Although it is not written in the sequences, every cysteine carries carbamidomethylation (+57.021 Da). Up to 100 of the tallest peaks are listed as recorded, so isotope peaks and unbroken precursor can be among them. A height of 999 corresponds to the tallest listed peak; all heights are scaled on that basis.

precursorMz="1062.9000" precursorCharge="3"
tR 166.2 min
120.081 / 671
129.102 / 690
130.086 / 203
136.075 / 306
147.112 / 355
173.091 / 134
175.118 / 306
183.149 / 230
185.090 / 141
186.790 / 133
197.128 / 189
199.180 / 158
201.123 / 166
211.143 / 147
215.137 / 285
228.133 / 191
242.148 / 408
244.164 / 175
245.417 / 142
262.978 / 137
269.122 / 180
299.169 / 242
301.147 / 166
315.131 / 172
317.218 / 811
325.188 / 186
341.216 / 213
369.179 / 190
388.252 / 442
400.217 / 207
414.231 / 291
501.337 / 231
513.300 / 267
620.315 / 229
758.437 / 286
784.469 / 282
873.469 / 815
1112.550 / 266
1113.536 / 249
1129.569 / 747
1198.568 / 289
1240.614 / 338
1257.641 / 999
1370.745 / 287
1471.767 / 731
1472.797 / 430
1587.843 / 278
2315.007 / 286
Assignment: LTAQVASLTSELTTLNATIQQQDQELAGLK with an M+1 precursor
Confidence in the match: fairly high
Modified residues: none
Elemental formula: C136H233N37O50
Cleavages seen: 14 of 29
Protein: Nuclear mitotic apparatus protein 1 (NUMA1, Q14980)
Residues: 496-525
Protein's organism: Homo sapiens
Fragment assignments: 129.102 is y1-H2O, 130.086 is y1-NH3, 147.112 is y1, 173.091 is int(TA), 197.128 is b2-H2O, 201.123 is int(SL), 215.137 is b2, 228.133 is int(QV), 242.148 is int(IQ), 299.169 is int(AQV), 301.147 is int(TAQ), 317.218 is y3, 388.252 is y4, 400.217 is int(TAQV), 414.231 is b4, 501.337 is y5, 513.300 is b5, 620.315 is y11-H2O^2, 758.437 is y7, 784.469 is b8, 873.469 is y8, 1112.550 is y10-NH3, 1129.569 is y10, 1240.614 is y11-NH3, 1257.641 is y11, 1370.745 is y12, 1471.767 is y13

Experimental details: Species of origin: Homo sapiens. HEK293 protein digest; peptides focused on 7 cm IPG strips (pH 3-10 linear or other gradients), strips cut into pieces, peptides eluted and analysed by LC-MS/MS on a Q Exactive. Recorded for this sample: run type: fraction series; strain: HEK293; material: cells; dose: 1 mg peptide; fraction: 02. Digestion of the proteins employed trypsin. The spectra were recorded with HCD fragmentation.